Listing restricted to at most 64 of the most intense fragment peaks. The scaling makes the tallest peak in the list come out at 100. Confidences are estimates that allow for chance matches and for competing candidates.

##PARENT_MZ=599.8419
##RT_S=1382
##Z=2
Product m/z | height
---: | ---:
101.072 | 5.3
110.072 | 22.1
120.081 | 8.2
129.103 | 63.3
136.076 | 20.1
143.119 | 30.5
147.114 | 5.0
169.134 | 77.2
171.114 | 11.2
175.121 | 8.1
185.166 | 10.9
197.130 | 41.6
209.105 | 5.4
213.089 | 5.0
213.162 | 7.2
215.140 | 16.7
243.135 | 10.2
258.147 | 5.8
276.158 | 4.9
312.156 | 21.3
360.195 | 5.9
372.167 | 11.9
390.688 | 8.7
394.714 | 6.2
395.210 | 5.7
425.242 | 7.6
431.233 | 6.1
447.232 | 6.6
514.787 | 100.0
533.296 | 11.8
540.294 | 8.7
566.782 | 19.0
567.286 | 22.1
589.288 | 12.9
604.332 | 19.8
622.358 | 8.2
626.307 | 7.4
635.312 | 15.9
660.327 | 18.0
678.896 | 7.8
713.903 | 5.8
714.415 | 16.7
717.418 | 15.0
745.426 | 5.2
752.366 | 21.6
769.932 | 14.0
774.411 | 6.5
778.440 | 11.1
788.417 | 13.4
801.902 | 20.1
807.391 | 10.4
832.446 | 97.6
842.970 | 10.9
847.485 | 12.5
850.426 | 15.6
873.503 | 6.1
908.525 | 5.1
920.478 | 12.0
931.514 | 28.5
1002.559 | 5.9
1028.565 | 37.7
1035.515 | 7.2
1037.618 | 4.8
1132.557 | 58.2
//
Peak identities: y1 (147.114) | y2 (276.158) | y5 (533.296) | y6 (604.332) | y7 (717.418) | y8 (832.446) | y9 (931.514) | y10 (1028.565) | y10^2 (514.787) | b2 (171.114) | y1-H2O (129.103) | y2-H2O (258.147) | a2 (143.119) | int PVD (312.156) | int PVDL (425.242)
Interpretation: AVPVDLASGIEK
ID confidence: very high
Lower-ranked matches: nothing close
Modified residues: none; Molecular formula: C53H91N13O18; Mass error: +7.3 ppm; Share of listed intensity explained: 41%; Bonds covered: 8 of 11; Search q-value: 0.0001; Source protein: 2Fe-2S ferredoxin-type iron-sulfur binding domain protein (DEACI_0771, A0A8S0XXD4); Protein's organism: Acididesulfobacillus acetoxydans; Stretches of unproven order: A1-V2, S8-I10
Likely also present: VPVYAHPDLFAGHYGR (3+, m/z 600.31): y1 (175.121) | b2 (197.130) | y5 (589.288) | y6 (660.327) | y7 (807.391) | y8 (920.478) | y10 (1132.557)

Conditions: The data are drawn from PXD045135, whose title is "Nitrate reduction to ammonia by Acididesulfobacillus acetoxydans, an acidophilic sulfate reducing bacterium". The sample was sourced from Acididesulfobacillus acetoxydans. The proteins underwent trypsin digestion. Instrument: Orbitrap Exploris 480, HCD.